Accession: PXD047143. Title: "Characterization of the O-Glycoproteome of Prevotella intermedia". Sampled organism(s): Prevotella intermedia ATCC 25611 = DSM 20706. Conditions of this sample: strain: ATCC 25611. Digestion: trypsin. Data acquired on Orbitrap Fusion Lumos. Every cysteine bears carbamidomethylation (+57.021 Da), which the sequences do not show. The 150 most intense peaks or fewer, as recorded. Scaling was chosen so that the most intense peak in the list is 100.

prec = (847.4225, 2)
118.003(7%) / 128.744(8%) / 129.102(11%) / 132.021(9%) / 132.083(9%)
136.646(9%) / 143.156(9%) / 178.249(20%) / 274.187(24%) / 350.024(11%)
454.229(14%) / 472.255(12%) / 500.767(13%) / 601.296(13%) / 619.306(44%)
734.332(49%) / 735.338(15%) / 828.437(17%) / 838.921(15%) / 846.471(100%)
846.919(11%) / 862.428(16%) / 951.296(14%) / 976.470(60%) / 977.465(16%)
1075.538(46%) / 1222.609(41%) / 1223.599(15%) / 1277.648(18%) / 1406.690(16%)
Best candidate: AGETLFVNKN(deam)SEEVR - 0.98
PTMs: deamidation on N10 | Intensity explained: 51% | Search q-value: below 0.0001 | From protein: Na(+)-translocating NADH-quinone reductase subunit A (nqrA, A0A2M8TJM8) | Protein's organism: Prevotella intermedia | Observed mass: 1692.830 Da
Peak labels: y2 at 274.187 | y6 at 734.332 | y7 at 862.428 | y8 at 976.470 | y10 at 1222.609 | b6 at 619.306 | b10 at 1075.538 | b5-H2O at 454.229 | b6-H2O at 601.296 | y6 M+1 at 735.338 | y8 M+1 at 977.465